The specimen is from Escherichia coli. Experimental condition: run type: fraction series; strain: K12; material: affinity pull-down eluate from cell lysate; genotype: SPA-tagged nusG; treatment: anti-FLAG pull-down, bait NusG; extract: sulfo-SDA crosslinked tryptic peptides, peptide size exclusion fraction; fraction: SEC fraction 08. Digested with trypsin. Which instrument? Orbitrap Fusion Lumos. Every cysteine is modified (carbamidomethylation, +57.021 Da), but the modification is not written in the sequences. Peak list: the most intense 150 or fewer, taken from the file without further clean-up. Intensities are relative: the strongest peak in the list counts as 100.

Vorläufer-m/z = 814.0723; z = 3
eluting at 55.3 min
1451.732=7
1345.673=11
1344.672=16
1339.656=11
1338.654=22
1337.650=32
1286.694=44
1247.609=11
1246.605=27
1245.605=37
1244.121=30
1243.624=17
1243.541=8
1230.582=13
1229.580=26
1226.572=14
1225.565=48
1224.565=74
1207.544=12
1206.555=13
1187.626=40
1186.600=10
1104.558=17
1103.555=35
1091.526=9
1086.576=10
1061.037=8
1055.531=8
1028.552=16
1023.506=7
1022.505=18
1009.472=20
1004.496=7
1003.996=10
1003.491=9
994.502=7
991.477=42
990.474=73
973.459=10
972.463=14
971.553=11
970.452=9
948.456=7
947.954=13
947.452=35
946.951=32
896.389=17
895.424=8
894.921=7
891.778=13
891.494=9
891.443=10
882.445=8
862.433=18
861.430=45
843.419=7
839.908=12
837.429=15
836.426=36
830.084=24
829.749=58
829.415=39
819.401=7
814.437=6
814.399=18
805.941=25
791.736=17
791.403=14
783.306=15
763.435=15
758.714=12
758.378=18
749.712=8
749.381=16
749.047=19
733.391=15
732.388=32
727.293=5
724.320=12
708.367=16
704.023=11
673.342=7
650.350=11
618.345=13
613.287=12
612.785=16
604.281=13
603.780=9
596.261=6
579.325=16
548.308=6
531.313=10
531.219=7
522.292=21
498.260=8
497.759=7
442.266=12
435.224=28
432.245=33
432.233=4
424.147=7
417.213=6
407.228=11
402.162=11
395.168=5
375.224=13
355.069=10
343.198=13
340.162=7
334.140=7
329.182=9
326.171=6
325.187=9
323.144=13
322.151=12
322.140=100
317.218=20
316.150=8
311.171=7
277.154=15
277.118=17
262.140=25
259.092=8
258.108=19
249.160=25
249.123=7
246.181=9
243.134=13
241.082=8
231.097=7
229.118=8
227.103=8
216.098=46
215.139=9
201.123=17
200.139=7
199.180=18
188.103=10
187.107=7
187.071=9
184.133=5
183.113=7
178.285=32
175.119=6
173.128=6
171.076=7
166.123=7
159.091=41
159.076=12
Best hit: SAYLISQADFVGCHQLQFIDK (firm)
Precursor error: +2.4 ppm
Cleavages seen: 13 of 20
Organism: Escherichia coli
Ion assignments:
- y2, 262.140
- y3, 375.224
- y4, 522.292
- y5, 650.350
- y6, 763.435
- y7, 891.494
- y8, 1028.552
- y10, 1245.605
- y11, 1344.672
- y16^2, 946.951
- y17^2, 1003.491
- b2, 159.076
- b3, 322.140
- b4, 435.224
- b5, 548.308
- y15-NH3^2, 894.921
- b4-H2O, 417.213
- a4, 407.228
- b3+i, 323.144
- y15-NH3^2+i, 895.424
- y16^2+i, 947.452
- y16^2+2i, 947.954
- y16^2+3i, 948.456
- y17^2+i, 1003.996
- y17^2+2i, 1004.496
- y10+i, 1246.605
- y10+2i, 1247.609
- y11+i, 1345.673